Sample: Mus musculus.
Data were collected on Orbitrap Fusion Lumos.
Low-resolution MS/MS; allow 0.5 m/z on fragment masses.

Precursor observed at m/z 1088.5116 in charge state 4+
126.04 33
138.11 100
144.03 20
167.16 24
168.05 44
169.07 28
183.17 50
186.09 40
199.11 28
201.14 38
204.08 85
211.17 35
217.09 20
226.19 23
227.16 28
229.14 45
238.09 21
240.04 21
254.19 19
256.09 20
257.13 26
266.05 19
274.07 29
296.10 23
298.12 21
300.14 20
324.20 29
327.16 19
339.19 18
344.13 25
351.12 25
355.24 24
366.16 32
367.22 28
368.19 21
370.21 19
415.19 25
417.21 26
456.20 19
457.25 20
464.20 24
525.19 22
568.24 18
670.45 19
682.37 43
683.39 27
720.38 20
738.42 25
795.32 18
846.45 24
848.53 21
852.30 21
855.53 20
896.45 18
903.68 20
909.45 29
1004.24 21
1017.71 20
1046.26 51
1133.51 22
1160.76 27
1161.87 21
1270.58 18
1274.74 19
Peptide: no reliable match
Measured neutral mass: 4350.017 Da